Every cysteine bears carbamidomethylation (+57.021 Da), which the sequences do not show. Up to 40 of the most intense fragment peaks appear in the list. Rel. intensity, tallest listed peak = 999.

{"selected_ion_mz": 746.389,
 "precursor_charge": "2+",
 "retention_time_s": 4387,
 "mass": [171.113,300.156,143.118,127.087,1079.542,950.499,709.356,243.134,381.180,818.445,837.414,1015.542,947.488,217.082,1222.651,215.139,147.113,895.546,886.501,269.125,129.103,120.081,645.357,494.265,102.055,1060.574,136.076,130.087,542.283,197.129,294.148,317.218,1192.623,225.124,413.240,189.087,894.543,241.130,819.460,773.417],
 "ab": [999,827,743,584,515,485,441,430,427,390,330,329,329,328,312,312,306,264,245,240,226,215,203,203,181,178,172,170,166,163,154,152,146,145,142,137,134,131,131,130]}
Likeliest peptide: GLEIELQSQLSM[Oxidation]K 99%
Elemental formula: C63H110N16O23S
Monoisotopic mass: 1490.7650 Da
Bond coverage: 10 of 12
Neutral mass: 1490.763 Da
Order taken from the database: G1-L2, S8-Q9
Explained peaks:
147.113  y1
294.148  y2
381.180  y3
494.265  y4
709.356  y6
837.414  y7
950.499  y8
1079.542  y9
1192.623  y10
171.113  b2
300.156  b3
413.240  b4
542.283  b5
129.103  y1-H2O
130.087  y1-NH3
645.357  y6-CH4SO
773.417  y7-CH4SO
886.501  y8-CH4SO
1015.542  y9-CH4SO
143.118  a2
215.139  internal LE-CO
225.124  internal LE-H2O
243.134  internal LE
102.055  imm E

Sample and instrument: Sample source (organism): Homo sapiens. Conditions of this sample: material: saliva; clinical group: healthy; fraction: 3. The spectra were recorded with HCD fragmentation.